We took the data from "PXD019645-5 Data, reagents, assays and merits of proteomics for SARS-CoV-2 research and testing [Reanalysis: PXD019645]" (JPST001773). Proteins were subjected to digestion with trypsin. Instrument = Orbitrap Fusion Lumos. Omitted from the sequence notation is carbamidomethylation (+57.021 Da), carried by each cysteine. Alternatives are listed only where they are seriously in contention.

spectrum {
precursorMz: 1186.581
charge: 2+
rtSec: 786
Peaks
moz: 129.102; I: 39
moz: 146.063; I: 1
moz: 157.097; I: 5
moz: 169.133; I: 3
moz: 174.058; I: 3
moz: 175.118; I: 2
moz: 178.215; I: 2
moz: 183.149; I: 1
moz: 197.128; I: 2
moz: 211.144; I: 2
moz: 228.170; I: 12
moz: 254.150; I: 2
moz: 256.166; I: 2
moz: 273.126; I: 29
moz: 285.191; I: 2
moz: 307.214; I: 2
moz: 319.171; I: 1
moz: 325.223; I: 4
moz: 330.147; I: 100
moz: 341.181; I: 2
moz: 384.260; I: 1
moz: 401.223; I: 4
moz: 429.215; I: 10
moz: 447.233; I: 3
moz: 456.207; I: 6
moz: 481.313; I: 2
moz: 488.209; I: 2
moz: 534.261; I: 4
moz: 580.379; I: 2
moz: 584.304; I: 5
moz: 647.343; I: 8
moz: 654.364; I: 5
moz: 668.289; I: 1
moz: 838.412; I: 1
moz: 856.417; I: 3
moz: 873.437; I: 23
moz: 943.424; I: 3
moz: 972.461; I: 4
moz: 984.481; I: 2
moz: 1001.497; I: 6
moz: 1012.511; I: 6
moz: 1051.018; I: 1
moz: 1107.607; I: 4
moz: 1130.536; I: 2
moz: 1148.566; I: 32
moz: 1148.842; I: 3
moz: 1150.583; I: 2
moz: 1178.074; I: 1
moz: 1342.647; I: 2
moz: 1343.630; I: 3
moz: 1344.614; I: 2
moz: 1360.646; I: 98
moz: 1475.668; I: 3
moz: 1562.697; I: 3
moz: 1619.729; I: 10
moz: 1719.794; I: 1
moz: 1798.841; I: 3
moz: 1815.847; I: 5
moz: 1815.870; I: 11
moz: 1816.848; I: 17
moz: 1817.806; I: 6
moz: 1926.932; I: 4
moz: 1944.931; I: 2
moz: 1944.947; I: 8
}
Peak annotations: 129.102 internal-VG-28; 146.063 a_1; 157.097 internal-VG; 169.133 internal-PV-28; 174.058 b_1; 175.118 y_1; 197.128 internal-PV; 228.170 internal-VK; 254.150 internal-PVG; 256.166 internal-VGV; 273.126 b_2; 285.191 internal-GVK; 319.171 y_3; 325.223 internal-VKP; 330.147 b_3; 341.181 internal-PVGS; 384.260 internal-VGVK; 401.223 a_4; 429.215 b_4; 447.233 y_5; 456.207 internal-PVGSD; 488.209 internal-PDFQ; 534.261 y_6; 647.343 y_7; 654.364 b_6; 856.417 y_9-17; 873.437 y_9; 984.481 y_10-17; 1001.497 y_10; 1012.511 b_10; 1148.566 y_11; 1178.074 precursor-17^2; 1342.647 y_13-18; 1343.630 y_13-17; 1360.646 y_13; 1475.668 y_14; 1562.697 y_15; 1619.729 y_16; 1815.847 y_18; 1926.932 y_19-17
Proposed sequence: [Acetyl]-MVGVKPVGSDPDFQPELSGAGSR
Reliability: firm, 99%
Molecular formula: C102H162N28O35S
Calculated mass: 2371.1478 Da
Intensity explained: 84%
Cleavages seen: 18 of 22
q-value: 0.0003
Precursor neutral mass: 2371.147 Da